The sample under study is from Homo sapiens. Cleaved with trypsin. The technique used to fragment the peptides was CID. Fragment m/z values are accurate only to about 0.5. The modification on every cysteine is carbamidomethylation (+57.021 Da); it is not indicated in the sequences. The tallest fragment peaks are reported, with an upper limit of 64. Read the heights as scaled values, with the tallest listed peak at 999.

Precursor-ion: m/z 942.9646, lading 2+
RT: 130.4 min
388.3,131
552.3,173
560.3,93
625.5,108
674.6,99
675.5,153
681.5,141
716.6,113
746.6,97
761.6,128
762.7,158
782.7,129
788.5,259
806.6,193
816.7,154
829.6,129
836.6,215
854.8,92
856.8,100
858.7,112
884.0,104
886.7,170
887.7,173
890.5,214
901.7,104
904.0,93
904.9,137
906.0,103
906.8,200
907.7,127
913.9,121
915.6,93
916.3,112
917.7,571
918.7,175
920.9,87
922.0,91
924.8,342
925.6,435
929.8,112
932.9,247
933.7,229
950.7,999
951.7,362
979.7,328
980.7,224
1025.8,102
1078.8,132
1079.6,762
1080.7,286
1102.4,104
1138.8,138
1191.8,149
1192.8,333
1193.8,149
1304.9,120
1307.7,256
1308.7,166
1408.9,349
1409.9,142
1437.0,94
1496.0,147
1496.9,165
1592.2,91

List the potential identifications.
* EYALTDLEPATEYTLR [firm]

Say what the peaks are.
y5 at 681.5; y8 at 950.7; y9 at 1079.6; y10 at 1192.8; y11 at 1307.7; y12 at 1408.9; y13^2 at 761.6; b7 at 806.6; b13 at 1496.9; y7-17 at 836.6; b6-18 at 675.5; b7-18 at 788.5; b8-18 at 917.7; b8-18 iso1 at 918.7; y8 iso1 at 951.7; y9 iso1 at 1080.7; y10 iso1 at 1193.8; y11 iso1 at 1308.7; y12 iso1 at 1409.9

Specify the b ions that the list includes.
b7 and b13.

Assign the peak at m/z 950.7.
What appears at m/z 950.7 is y8, namely the last 8 residues (PATEYTLR), charge 1+.

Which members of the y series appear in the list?
y5, y8, y9, y10, y11, y12 and y13.

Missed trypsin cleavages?
It has none.